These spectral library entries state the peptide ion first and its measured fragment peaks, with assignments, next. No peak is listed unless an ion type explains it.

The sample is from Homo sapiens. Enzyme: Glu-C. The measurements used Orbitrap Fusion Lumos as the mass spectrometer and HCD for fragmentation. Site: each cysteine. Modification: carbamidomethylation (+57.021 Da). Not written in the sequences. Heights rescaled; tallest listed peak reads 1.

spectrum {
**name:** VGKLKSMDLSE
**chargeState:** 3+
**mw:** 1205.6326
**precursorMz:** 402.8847
mz | I | label
--- | --- | ---
859.471 | 0.123 | b8
841.462 | 0.031 | b8-H2O
744.445 | 0.057 | b7
613.404 | 0.061 | b6
545.286 | 0.034 | y10-H2O 2+
526.372 | 0.040 | b5
486.782 | 0.033 | b9 2+
462.203 | 0.051 | internal KSMD
430.240 | 0.186 | b8 2+
427.304 | 0.037 | internal GKLK
398.277 | 0.163 | b4
380.267 | 0.082 | b4-H2O
334.107 | 0.108 | internal SMD
299.208 | 0.046 | internal GKL
285.193 | 0.087 | b3
247.075 | 0.040 | internal MD
242.187 | 0.052 | internal KL
235.093 | 0.216 | y2
229.119 | 0.031 | internal DL
219.080 | 0.060 | internal SM
217.082 | 0.231 | y2-H2O
201.124 | 0.189 | internal LS
191.085 | 0.064 | internal SM-CO
186.124 | 0.210 | internal GK
157.097 | 0.087 | b2
148.061 | 1.000 | y1
130.050 | 0.832 | y1-H2O
129.103 | 0.674 | a2
104.053 | 0.063 | imm. M
102.055 | 0.405 | imm. E
86.097 | 0.361 | imm. L/I
}
Match probability: 99%

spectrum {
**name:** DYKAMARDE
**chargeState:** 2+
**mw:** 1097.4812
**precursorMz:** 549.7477
mz | I | label
--- | --- | ---
820.406 | 0.228 | y7
692.310 | 1.000 | y6
621.272 | 0.365 | y5
541.242 | 0.037 | parent-NH3 2+
540.748 | 0.025 | parent-H2O 2+
492.239 | 0.175 | y8 2+
490.230 | 0.120 | y4
478.234 | 0.087 | b4
476.226 | 0.022 | b8 2+
460.224 | 0.043 | b4-H2O
419.192 | 0.019 | y3
418.712 | 0.016 | b7 2+
410.707 | 0.330 | y7 2+
402.193 | 0.062 | y7-NH3 2+
389.186 | 0.019 | b3-H2O
292.168 | 0.047 | internal YK
279.100 | 0.022 | b2
251.105 | 0.305 | a2
200.141 | 0.015 | internal KA
148.062 | 0.044 | y1
136.077 | 0.076 | imm. Y
102.056 | 0.017 | imm. E
84.082 | 0.162 | imm. K-NH3
84.045 | 0.016 | imm. E-H2O
}
Match probability: 99%